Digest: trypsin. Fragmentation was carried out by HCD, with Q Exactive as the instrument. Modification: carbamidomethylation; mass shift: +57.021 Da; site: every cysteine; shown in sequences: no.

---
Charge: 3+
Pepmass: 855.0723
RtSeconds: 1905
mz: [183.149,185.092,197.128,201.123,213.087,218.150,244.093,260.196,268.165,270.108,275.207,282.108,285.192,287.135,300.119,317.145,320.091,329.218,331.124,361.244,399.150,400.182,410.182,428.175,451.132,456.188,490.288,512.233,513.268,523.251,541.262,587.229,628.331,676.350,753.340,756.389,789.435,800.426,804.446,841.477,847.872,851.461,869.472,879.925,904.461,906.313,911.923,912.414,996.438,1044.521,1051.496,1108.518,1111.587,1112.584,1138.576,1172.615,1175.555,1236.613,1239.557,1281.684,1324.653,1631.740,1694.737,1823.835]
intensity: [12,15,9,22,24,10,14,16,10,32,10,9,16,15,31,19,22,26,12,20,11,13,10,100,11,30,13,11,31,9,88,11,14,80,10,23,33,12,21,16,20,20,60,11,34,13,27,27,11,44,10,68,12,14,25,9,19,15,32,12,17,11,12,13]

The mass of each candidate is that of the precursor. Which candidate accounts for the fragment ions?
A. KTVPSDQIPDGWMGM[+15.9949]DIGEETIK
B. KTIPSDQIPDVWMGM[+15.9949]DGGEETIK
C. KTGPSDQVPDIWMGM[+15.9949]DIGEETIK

The answer is KTVPSDQIPDGWMGM[+15.9949]DIGEETIK, option A. The b and y ions that match come to 17 for A, 5 for B and 11 for C.

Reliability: very strong
Fragment annotation:
260.196	y2
270.108	int. PDG
282.108	int. PSD-H2O
300.119	int. PSD
320.091	int. GM[+15.9949]D
329.218	b3
331.124	int. SDQ
361.244	y3
428.175	int. PSDQ
451.132	int. MGM[+15.9949]D
456.188	int. PDGW
490.288	y4
541.262	int. PSDQI
587.229	int. PDGWM
628.331	b6
676.350	y6
756.389	b7
789.435	y7
841.477	a8
847.872	y15 2+
851.461	b8-H2O
869.472	b8
904.461	y8
1044.521	y10-CH4SO
1051.496	y9
1108.518	y10
1138.576	b11
1175.555	y11-CH4SO
1239.557	y11
1324.653	b12
1694.737	y15